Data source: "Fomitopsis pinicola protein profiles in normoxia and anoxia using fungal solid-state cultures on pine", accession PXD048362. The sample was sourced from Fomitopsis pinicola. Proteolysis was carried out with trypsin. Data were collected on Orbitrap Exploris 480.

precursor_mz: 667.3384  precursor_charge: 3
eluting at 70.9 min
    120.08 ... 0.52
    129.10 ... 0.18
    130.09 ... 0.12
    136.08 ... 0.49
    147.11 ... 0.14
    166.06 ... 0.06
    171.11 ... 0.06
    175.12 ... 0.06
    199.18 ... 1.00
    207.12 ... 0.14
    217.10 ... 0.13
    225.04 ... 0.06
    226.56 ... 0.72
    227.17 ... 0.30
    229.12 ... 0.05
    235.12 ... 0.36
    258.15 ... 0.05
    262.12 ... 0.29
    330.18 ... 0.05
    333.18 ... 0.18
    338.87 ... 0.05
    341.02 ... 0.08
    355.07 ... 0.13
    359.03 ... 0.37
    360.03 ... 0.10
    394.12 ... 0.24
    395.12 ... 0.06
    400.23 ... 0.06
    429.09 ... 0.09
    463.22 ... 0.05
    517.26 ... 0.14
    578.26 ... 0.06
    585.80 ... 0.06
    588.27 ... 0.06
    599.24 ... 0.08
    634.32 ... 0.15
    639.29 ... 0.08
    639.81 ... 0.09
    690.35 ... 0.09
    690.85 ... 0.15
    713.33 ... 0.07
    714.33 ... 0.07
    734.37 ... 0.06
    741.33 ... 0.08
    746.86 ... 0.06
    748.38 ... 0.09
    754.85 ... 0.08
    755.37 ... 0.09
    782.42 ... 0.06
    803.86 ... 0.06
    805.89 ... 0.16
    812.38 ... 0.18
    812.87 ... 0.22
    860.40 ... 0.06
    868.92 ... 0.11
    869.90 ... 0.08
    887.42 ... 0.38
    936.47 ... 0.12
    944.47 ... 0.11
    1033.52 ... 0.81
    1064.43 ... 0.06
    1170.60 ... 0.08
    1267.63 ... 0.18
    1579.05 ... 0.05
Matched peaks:
ion	m/z
a2	199.18
y9	1033.52
imm(Y)	136.08
y15++	887.42
internal-PH	235.12
b2	227.17
internal-YDD	394.12
y3	333.18
y11	1267.63
y1-H2O	129.10
y14++	805.89
y11++	634.32
y12++	690.85
internal-PH-CO	207.12
y9++	517.26
y1	147.11
y1-NH3	130.09
y8	936.47
y13++	748.38
y10	1170.60
internal-PPETY	588.27
y10++	585.80
internal-IG	171.11
y2-H2O	258.15
internal-DL	229.12
internal-YIGE	463.22
Peptide call: LLYDDLPHPPETYIGEK
Posterior probability: 0.99
Lower-ranked matches: none close
Mods: none
Molecular formula: C93H138N20O29
Explained intensity: 55%
Order taken from the database: P10-I14, G15-E16